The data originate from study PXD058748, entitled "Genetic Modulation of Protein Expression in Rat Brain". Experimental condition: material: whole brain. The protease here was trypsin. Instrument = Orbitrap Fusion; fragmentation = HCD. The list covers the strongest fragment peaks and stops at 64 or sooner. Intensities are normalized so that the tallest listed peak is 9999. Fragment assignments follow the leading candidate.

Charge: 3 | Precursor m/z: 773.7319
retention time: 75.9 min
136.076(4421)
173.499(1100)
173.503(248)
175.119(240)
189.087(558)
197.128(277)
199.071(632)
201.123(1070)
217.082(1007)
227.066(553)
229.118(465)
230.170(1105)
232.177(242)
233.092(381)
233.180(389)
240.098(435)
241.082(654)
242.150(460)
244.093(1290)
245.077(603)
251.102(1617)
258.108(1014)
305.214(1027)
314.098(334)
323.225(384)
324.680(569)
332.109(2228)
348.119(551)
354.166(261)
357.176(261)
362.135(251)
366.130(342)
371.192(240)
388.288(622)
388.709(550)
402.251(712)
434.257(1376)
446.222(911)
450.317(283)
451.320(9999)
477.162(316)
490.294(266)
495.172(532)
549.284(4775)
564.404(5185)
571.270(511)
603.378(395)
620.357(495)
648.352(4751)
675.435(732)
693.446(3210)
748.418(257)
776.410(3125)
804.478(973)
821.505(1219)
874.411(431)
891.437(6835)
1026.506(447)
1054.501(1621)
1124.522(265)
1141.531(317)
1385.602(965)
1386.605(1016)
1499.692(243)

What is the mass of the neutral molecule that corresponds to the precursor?
By the relation M = (m/z − 1.00728) × 3, M is 2318.174 Da.

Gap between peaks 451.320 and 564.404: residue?
The two peaks differ by 113.084; this matches leucine or isoleucine (L/I), residue mass 113.084.

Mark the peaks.
  451.320 y1
  564.404 y2
  693.446 y3
  821.505 y4
  434.257 b1
  549.284 b2
  648.352 b3
  776.410 b4
  891.437 b5
  1054.501 b6
  1141.531 b7
  1385.602 b9
  675.435 y3-18
  804.478 y4-17
  402.251 y4-18^2
  874.411 b5-17
  620.357 a3
  748.418 a4
  1026.506 a6
  189.087 internal SE-28
  199.071 internal SE-18
  201.123 internal DL-28
  217.082 internal SE
  227.066 internal ED-18
  229.118 internal DL
  233.092 internal YS-18
  240.098 internal QE-18
  242.150 internal LQ
  244.093 internal QD
  245.077 internal ED
  251.102 internal YS
  258.108 internal QE
  314.098 internal SED-18
  332.109 internal SED
  348.119 internal DYS-18
  357.176 internal DLQ
  366.130 internal DYS
  371.192 internal LQE
  495.172 internal DYSE
  136.076 Y immonium
  305.214 intact tag
  1386.605 b9+i

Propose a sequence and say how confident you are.
[+304.2071]-EDVQDYSEDLQEIK[+304.2071] (0.99)

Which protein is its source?
Mitochondrial proton/calcium exchanger protein (Letm1, Q5XIN6), residues 573 to 586.

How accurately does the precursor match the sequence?
Calc. m/z 773.7331, error -1.6 ppm.

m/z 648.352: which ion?
The ion at m/z 648.352 is b3, corresponding to the first 3 residues (EDV), charge 1+.

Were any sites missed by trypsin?
It has none.